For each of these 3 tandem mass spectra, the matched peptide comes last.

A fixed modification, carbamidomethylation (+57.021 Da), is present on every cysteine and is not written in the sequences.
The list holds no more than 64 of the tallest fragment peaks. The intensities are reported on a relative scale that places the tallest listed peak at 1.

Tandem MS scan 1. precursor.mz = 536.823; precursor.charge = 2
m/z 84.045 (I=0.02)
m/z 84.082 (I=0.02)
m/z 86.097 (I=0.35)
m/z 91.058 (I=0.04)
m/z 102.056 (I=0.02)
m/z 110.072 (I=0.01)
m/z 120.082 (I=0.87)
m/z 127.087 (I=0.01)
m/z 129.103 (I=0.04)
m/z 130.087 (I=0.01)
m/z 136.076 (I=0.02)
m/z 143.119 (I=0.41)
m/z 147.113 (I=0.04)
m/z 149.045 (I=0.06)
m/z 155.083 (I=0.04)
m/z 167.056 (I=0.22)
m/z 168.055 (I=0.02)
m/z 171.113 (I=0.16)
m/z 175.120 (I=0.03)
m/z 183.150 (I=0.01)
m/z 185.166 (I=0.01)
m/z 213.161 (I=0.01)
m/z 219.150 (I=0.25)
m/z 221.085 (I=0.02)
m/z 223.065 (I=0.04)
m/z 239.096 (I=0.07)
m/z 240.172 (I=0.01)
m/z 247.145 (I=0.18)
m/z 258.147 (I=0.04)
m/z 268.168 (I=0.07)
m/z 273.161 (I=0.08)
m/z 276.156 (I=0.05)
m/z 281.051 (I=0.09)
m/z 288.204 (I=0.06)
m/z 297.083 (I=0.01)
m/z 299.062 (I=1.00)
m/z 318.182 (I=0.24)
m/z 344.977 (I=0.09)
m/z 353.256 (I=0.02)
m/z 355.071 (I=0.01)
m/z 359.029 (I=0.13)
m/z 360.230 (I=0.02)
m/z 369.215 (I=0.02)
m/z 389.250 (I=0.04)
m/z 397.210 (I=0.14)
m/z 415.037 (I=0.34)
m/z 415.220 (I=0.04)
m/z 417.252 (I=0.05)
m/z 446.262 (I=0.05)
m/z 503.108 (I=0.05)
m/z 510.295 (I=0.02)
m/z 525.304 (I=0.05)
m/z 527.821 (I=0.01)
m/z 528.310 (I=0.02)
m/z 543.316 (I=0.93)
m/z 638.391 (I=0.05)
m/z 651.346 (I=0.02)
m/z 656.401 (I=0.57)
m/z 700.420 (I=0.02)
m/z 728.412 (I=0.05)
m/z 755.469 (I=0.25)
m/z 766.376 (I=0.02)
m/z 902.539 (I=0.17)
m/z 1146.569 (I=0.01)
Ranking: {"GLFVLPGLEK": "near certain"}
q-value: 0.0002
Annotation:
m/z 84.045 (I=0.02) Imm-E-H2O
m/z 84.082 (I=0.02) Imm-K-NH3
m/z 86.097 (I=0.35) Imm-L/I
m/z 91.058 (I=0.04) ?
m/z 102.056 (I=0.02) Imm-E
m/z 110.072 (I=0.01) ?
m/z 120.082 (I=0.87) Imm-F
m/z 127.087 (I=0.01) internal PG-CO
m/z 129.103 (I=0.04) y1-H2O
m/z 130.087 (I=0.01) y1-NH3
m/z 136.076 (I=0.02) ?
m/z 143.119 (I=0.41) a2
m/z 147.113 (I=0.04) y1
m/z 149.045 (I=0.06) ?
m/z 155.083 (I=0.04) internal PG
m/z 167.056 (I=0.22) ?
m/z 168.055 (I=0.02) ?
m/z 171.113 (I=0.16) b2
m/z 175.120 (I=0.03) ?
m/z 183.150 (I=0.01) ?
m/z 185.166 (I=0.01) internal VL-CO
m/z 213.161 (I=0.01) internal VL
m/z 219.150 (I=0.25) internal FV-CO
m/z 221.085 (I=0.02) ?
m/z 223.065 (I=0.04) ?
m/z 239.096 (I=0.07) ?
m/z 240.172 (I=0.01) ?
m/z 247.145 (I=0.18) internal FV
m/z 258.147 (I=0.04) y2-H2O
m/z 268.168 (I=0.07) internal LPG
m/z 273.161 (I=0.08) ?
m/z 276.156 (I=0.05) y2
m/z 281.051 (I=0.09) ?
m/z 288.204 (I=0.06) ?
m/z 297.083 (I=0.01) ?
m/z 299.062 (I=1.00) ?
m/z 318.182 (I=0.24) b3
m/z 344.977 (I=0.09) ?
m/z 353.256 (I=0.02) ?
m/z 355.071 (I=0.01) ?
m/z 359.029 (I=0.13) ?
m/z 360.230 (I=0.02) internal LFV
m/z 369.215 (I=0.02) ?
m/z 389.250 (I=0.04) ?
m/z 397.210 (I=0.14) internal PGLE
m/z 415.037 (I=0.34) ?
m/z 415.220 (I=0.04) ?
m/z 417.252 (I=0.05) b4
m/z 446.262 (I=0.05) y4
m/z 503.108 (I=0.05) ?
m/z 510.295 (I=0.02) ?
m/z 525.304 (I=0.05) y5-H2O
m/z 527.821 (I=0.01) parent-H2O++
m/z 528.310 (I=0.02) parent-NH3++
m/z 543.316 (I=0.93) y5
m/z 638.391 (I=0.05) y6-H2O
m/z 651.346 (I=0.02) ?
m/z 656.401 (I=0.57) y6
m/z 700.420 (I=0.02) ?
m/z 728.412 (I=0.05) ?
m/z 755.469 (I=0.25) y7
m/z 766.376 (I=0.02) ?
m/z 902.539 (I=0.17) y8
m/z 1146.569 (I=0.01) ?

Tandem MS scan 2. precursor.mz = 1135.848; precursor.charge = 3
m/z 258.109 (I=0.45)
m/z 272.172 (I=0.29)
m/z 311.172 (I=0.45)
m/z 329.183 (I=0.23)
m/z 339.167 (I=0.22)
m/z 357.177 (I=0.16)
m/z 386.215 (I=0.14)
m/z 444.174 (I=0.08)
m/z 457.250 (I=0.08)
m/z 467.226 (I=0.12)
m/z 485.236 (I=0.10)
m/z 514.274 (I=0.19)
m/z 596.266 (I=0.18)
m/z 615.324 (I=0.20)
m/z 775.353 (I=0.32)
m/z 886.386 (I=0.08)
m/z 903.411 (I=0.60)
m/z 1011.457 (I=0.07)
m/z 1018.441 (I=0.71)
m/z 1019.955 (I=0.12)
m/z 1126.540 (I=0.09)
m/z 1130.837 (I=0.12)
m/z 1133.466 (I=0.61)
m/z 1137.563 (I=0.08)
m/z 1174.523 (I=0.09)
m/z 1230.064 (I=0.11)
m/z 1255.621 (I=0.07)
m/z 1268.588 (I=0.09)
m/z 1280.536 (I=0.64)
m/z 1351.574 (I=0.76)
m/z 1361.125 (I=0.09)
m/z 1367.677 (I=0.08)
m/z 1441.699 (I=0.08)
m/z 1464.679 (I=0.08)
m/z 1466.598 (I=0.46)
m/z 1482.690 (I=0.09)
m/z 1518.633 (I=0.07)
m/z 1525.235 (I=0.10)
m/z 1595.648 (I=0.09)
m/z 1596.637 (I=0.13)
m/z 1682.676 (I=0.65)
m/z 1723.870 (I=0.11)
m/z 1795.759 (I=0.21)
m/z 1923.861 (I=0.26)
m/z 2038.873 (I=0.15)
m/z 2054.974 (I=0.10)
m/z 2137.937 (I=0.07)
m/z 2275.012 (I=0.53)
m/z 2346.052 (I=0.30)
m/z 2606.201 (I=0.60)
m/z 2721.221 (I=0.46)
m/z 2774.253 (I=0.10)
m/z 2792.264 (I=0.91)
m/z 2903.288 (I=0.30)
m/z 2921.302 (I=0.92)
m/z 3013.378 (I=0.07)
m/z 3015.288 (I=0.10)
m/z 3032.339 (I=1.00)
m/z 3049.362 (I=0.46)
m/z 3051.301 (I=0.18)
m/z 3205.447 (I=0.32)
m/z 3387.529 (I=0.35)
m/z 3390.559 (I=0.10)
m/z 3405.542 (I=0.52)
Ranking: {"EAGVQEADFLAHVDKLSEDAFDDQCTGANPR": "near certain"}
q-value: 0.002
Annotation:
m/z 258.109 (I=0.45) b3
m/z 272.172 (I=0.29) y2
m/z 311.172 (I=0.45) ?
m/z 329.183 (I=0.23) a4
m/z 339.167 (I=0.22) b4-H2O
m/z 357.177 (I=0.16) b4
m/z 386.215 (I=0.14) y3
m/z 444.174 (I=0.08) internal QEAD
m/z 457.250 (I=0.08) y4
m/z 467.226 (I=0.12) b5-H2O
m/z 485.236 (I=0.10) b5
m/z 514.274 (I=0.19) y5
m/z 596.266 (I=0.18) b6-H2O
m/z 615.324 (I=0.20) y6
m/z 775.353 (I=0.32) y7
m/z 886.386 (I=0.08) y8-NH3
m/z 903.411 (I=0.60) y8
m/z 1011.457 (I=0.07) ?
m/z 1018.441 (I=0.71) y9
m/z 1019.955 (I=0.12) ?
m/z 1126.540 (I=0.09) ?
m/z 1130.837 (I=0.12) ?
m/z 1133.466 (I=0.61) y10
m/z 1137.563 (I=0.08) ?
m/z 1174.523 (I=0.09) ?
m/z 1230.064 (I=0.11) y22++
m/z 1255.621 (I=0.07) ?
m/z 1268.588 (I=0.09) b12
m/z 1280.536 (I=0.64) y11
m/z 1351.574 (I=0.76) y12
m/z 1361.125 (I=0.09) y24++
m/z 1367.677 (I=0.08) ?
m/z 1441.699 (I=0.08) ?
m/z 1464.679 (I=0.08) b14-H2O
m/z 1466.598 (I=0.46) y13
m/z 1482.690 (I=0.09) b14
m/z 1518.633 (I=0.07) ?
m/z 1525.235 (I=0.10) ?
m/z 1595.648 (I=0.09) y14
m/z 1596.637 (I=0.13) ?
m/z 1682.676 (I=0.65) y15
m/z 1723.870 (I=0.11) b16
m/z 1795.759 (I=0.21) y16
m/z 1923.861 (I=0.26) y17
m/z 2038.873 (I=0.15) y18
m/z 2054.974 (I=0.10) b19
m/z 2137.937 (I=0.07) y19
m/z 2275.012 (I=0.53) y20
m/z 2346.052 (I=0.30) y21
m/z 2606.201 (I=0.60) y23
m/z 2721.221 (I=0.46) y24
m/z 2774.253 (I=0.10) y25-H2O
m/z 2792.264 (I=0.91) y25
m/z 2903.288 (I=0.30) y26-H2O
m/z 2921.302 (I=0.92) y26
m/z 3013.378 (I=0.07) ?
m/z 3015.288 (I=0.10) ?
m/z 3032.339 (I=1.00) y27-NH3
m/z 3049.362 (I=0.46) y27
m/z 3051.301 (I=0.18) ?
m/z 3205.447 (I=0.32) y29
m/z 3387.529 (I=0.35) ?
m/z 3390.559 (I=0.10) ?
m/z 3405.542 (I=0.52) parent

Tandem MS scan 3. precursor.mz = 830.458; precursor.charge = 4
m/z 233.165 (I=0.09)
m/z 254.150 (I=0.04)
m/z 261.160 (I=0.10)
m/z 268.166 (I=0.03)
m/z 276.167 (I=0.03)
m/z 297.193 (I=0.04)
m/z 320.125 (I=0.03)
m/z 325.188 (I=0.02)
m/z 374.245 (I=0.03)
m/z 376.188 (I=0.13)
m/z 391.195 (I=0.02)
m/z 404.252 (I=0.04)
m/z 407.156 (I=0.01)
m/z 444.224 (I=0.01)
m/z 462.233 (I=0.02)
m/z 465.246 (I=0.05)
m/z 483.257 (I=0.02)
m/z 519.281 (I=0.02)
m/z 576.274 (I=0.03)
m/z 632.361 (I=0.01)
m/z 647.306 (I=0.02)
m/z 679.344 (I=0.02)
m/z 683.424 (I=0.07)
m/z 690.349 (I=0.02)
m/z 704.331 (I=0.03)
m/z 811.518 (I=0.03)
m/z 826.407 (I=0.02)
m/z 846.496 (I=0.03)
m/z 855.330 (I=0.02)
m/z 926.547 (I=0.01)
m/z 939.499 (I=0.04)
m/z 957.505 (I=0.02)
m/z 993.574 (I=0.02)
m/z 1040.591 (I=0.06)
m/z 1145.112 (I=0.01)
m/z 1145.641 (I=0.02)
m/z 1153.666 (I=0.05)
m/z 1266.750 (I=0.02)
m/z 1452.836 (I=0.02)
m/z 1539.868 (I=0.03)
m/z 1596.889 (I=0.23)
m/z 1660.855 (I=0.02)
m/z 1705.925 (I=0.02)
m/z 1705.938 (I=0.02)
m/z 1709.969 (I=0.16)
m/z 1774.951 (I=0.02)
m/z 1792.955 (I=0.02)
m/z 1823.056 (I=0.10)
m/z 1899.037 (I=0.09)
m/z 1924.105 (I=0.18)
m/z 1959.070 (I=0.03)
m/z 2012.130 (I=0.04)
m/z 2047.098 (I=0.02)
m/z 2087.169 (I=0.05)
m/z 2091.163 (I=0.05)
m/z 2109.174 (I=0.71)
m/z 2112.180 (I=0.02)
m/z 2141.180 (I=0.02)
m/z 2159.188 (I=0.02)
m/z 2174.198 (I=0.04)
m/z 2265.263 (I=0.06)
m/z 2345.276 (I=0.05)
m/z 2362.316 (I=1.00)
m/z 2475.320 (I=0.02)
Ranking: {"FIDVGTGPGLPGVPLSIVRPESHFTLLDSLGK": "very likely"}
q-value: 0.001
Protein match: Ribosomal RNA small subunit methyltransferase G (rsmG, A0A6S5KHU3)
Organism: Enterobacter cloacae
Annotation:
m/z 233.165 (I=0.09) a2
m/z 254.150 (I=0.04) internal PGV
m/z 261.160 (I=0.10) b2
m/z 268.166 (I=0.03) internal PGL
m/z 276.167 (I=0.03) ?
m/z 297.193 (I=0.04) ?
m/z 320.125 (I=0.03) ?
m/z 325.188 (I=0.02) internal GPGL
m/z 374.245 (I=0.03) ?
m/z 376.188 (I=0.13) b3
m/z 391.195 (I=0.02) ?
m/z 404.252 (I=0.04) y4
m/z 407.156 (I=0.01) ?
m/z 444.224 (I=0.01) ?
m/z 462.233 (I=0.02) ?
m/z 465.246 (I=0.05) ?
m/z 483.257 (I=0.02) ?
m/z 519.281 (I=0.02) y5
m/z 576.274 (I=0.03) ?
m/z 632.361 (I=0.01) y6
m/z 647.306 (I=0.02) ?
m/z 679.344 (I=0.02) ?
m/z 683.424 (I=0.07) ?
m/z 690.349 (I=0.02) b7
m/z 704.331 (I=0.03) ?
m/z 811.518 (I=0.03) ?
m/z 826.407 (I=0.02) b9-H2O
m/z 846.496 (I=0.03) y8
m/z 855.330 (I=0.02) ?
m/z 926.547 (I=0.01) ?
m/z 939.499 (I=0.04) b10-H2O
m/z 957.505 (I=0.02) b10
m/z 993.574 (I=0.02) y9
m/z 1040.591 (I=0.06) ?
m/z 1145.112 (I=0.01) ?
m/z 1145.641 (I=0.02) ?
m/z 1153.666 (I=0.05) ?
m/z 1266.750 (I=0.02) ?
m/z 1452.836 (I=0.02) ?
m/z 1539.868 (I=0.03) ?
m/z 1596.889 (I=0.23) ?
m/z 1660.855 (I=0.02) ?
m/z 1705.925 (I=0.02) ?
m/z 1705.938 (I=0.02) ?
m/z 1709.969 (I=0.16) ?
m/z 1774.951 (I=0.02) ?
m/z 1792.955 (I=0.02) ?
m/z 1823.056 (I=0.10) ?
m/z 1899.037 (I=0.09) y17
m/z 1924.105 (I=0.18) ?
m/z 1959.070 (I=0.03) ?
m/z 2012.130 (I=0.04) y18
m/z 2047.098 (I=0.02) ?
m/z 2087.169 (I=0.05) ?
m/z 2091.163 (I=0.05) y19-H2O
m/z 2109.174 (I=0.71) y19
m/z 2112.180 (I=0.02) ?
m/z 2141.180 (I=0.02) ?
m/z 2159.188 (I=0.02) ?
m/z 2174.198 (I=0.04) ?
m/z 2265.263 (I=0.06) y21
m/z 2345.276 (I=0.05) y22-NH3
m/z 2362.316 (I=1.00) y22
m/z 2475.320 (I=0.02) ?

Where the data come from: In terms of species, the sample is from Enterobacter cloacae. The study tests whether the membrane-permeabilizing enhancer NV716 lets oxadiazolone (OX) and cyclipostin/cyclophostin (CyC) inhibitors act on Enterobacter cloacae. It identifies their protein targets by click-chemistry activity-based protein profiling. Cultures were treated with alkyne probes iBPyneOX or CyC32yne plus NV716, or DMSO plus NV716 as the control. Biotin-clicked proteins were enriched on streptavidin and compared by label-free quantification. The proteins were cleaved with trypsin. The data come from Q Exactive Plus. Peaks come from MaxQuant's processed lists, in which most multiply charged fragments are given as 1+.